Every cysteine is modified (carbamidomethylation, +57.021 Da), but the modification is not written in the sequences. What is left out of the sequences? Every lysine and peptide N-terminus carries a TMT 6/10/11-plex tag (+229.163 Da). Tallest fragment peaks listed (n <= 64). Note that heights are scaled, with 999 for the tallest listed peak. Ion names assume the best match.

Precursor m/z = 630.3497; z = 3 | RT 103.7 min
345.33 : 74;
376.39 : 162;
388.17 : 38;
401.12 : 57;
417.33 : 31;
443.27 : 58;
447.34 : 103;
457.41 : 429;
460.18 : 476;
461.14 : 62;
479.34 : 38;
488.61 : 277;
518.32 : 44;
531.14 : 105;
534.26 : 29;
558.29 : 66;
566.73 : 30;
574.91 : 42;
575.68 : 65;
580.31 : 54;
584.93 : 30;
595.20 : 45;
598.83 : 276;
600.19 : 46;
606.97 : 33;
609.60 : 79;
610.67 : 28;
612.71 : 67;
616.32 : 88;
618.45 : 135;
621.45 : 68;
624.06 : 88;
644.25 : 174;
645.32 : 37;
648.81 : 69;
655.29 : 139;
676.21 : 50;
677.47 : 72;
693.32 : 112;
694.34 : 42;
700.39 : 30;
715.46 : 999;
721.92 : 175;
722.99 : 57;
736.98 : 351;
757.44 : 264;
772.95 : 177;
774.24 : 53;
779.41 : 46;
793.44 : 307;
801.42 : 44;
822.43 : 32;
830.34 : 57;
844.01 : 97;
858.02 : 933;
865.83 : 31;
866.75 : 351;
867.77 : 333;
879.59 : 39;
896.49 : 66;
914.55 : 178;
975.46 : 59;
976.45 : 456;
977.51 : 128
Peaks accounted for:
mz,ion
715.46,y12 2+
858.02,b13 2+
460.18,b2
976.45,y8
457.41,b6 2+
736.98,b11 2+
793.44,b12 2+
488.61,y8 2+
598.83,b9 2+
757.44,b5
772.95,y13 2+
644.25,b4
655.29,b10 2+
977.51,y8 13C
693.32,y5
531.14,b3
616.32,a4
896.49,b6-NH3
461.14,b2 13C
580.31,y4
694.34,y5 13C
645.32,b4 13C
822.43,y6
417.33,y3
566.73,y9 2+
534.26,b8 2+
Peptide: DDALLRPGEIYLER [almost certain, 99%]
Modified residues: only the fixed ones
Chemical formula: C81[13C]4H138N21[15N]O26
Calculated monoisotopic mass: 1888.0257 Da
Bond coverage: 12 of 13
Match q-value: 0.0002
Organism: Paratrimastix pyriformis
Precursor neutral mass: 1888.027 Da
Stretches of unproven order: P7-G8

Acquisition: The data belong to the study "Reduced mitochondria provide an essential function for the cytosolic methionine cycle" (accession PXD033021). Origin (species): Paratrimastix pyriformis. Digestion: trypsin. Recorded with CID fragmentation (instrument: Orbitrap Fusion). Fragment masses are of low resolution, good to about 0.5 m/z.